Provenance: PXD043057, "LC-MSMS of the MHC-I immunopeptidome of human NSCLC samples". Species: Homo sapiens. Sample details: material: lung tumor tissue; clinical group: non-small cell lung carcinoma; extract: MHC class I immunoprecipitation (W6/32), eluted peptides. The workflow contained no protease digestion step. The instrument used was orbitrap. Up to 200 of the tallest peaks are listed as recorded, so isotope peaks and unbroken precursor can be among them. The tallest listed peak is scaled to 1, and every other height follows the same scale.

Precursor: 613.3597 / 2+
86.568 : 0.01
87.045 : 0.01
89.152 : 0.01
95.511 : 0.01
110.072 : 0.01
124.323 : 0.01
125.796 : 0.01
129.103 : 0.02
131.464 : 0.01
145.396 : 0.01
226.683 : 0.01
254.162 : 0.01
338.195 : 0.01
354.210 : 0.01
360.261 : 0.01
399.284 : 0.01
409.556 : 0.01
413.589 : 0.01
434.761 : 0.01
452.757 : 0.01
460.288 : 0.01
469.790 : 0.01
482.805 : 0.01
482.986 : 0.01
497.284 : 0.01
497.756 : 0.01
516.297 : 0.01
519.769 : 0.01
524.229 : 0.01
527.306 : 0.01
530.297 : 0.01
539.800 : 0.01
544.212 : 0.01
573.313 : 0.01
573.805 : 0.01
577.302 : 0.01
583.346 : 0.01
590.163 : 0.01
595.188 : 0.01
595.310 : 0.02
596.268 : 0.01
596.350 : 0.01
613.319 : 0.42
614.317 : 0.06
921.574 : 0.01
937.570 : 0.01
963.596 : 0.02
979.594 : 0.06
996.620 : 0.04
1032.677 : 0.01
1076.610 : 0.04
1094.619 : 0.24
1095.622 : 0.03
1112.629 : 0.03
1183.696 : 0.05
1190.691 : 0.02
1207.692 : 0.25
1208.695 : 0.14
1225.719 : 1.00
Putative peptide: KPRDVARRDL
Certainty: 0.60
Other possibilities: something unlisted - 0.40
Explained peaks: 497.28 = b4 | 596.35 = b5 | 979.59 = b8 | 1094.62 = b9 | 1076.61 = b9-H2O | 1225.72 = precursor | 1095.62 = b9 isotope